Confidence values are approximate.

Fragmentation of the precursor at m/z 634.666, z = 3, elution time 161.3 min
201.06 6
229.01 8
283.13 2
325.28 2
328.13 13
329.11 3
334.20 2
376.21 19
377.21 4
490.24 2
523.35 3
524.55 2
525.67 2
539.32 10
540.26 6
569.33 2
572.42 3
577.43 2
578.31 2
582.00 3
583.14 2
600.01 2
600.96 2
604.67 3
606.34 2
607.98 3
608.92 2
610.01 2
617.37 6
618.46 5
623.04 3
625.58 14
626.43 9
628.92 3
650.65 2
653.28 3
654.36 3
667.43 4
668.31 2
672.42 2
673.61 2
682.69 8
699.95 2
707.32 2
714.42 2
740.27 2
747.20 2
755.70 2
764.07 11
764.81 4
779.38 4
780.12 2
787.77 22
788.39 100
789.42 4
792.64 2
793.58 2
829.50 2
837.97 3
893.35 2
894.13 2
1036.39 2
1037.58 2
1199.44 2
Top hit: DLVPDLSNFYAQYK[TMT6plex] (near certain)
Modifications: a TMT 6/10/11-plex tag on K14; Calculated monoisotopic mass: 1900.9774 Da; Share of listed intensity explained: 56%; Backbone bonds with an ion: 8 of 13; Protein: Succinate dehydrogenase [ubiquinone] iron-sulfur subunit, mitochondrial (SDHB, P21912); Neutral mass: 1900.976 Da
Fragment ions:
| m/z | ion |
|---|---|
| 788.39 | y11 2+ |
| 376.21 | y1 |
| 625.58 | y8 2+ |
| 328.13 | b3 |
| 764.07 | b13 2+ |
| 539.32 | y2 |
| 229.01 | b2 |
| 540.26 | b5 |
| 201.06 | a2 |
| 377.21 | y1 M+1 |
| 667.43 | y3 |
| 582.00 | y7 2+ |
| 653.28 | b6 |

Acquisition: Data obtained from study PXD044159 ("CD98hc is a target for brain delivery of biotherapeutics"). Organism of origin: Homo sapiens. Proteins were subjected to digestion with trypsin. Instrument: Orbitrap Fusion, CID. Expect fragment mass errors of up to 0.5 m/z.